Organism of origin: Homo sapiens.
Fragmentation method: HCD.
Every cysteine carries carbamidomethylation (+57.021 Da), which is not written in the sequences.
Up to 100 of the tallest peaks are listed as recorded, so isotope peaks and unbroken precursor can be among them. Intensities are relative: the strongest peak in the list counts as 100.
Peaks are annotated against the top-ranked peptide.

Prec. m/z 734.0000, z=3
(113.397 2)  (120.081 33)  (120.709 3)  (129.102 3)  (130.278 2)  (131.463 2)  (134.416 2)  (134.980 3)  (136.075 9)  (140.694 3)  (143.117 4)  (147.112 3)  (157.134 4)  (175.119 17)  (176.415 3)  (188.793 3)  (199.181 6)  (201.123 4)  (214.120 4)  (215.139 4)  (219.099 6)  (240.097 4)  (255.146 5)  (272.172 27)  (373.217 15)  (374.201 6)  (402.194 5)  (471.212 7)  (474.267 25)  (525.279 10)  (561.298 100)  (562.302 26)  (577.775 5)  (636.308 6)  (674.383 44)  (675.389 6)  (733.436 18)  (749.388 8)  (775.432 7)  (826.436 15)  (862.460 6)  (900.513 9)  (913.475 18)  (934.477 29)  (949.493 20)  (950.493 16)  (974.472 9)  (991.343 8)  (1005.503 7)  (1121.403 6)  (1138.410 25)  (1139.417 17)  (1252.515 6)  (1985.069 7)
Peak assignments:
immonium F: 120.081
y1: 175.119
IS internal: 201.123
TI internal: 215.139
y2-NH3: 255.146
y2: 272.172
y3: 373.217
a5: 374.201
b5: 402.194
y4: 474.267
y5: 561.298
y5 M+1: 562.302
y6: 674.383
y6 M+1: 675.389
y7: 775.432
y8: 862.460
y9: 949.493
y9 M+1: 950.493
b10: 991.343
b11: 1138.410
b11 M+1: 1139.417
Call: SGSGIDDDEDFISSTISTTPR
Certainty: 99%
Other possibilities: none
Modified residues: none
Chemical formula: C90H142N24O40
Calculated mass: 2198.9815 Da
Precursor mass error: -1.5 ppm
Share of listed intensity explained: 65%
Order not shown by the fragments: S1-I5, D6-D10